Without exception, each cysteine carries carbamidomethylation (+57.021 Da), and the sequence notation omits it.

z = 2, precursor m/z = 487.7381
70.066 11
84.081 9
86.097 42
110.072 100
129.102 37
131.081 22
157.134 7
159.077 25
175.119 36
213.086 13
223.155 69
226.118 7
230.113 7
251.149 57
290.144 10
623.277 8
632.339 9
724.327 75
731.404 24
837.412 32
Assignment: HLTGFEDR [99%]
Mods: none | Theoretical neutral mass: 973.4617 Da | Precursor error: -0.1 ppm | Bonds covered: 5 of 7 | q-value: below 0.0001 | Protein: Chromosomal replication initiator protein DnaA (dnaA, A0ACD4B6B5) | Location: 268-275 | Measured neutral mass: 973.462 Da | Order not fixed by the main ion series: G4-E6
Fragment matches: 110.072 [imm H]; 724.327 [y6]; 223.155 [a2]; 251.149 [b2]; 86.097 [imm L/I]; 175.119 [y1]; 837.412 [y7]; 159.077 [internal TG]; 131.081 [internal TG-CO]; 290.144 [y2]; 623.277 [y5]

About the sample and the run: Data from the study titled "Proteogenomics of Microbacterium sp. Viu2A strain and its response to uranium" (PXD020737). Organism of origin: Microbacterium sp. Sample conditions: strain: Viu2A. The protease used was trypsin. MS used: Q Exactive HF.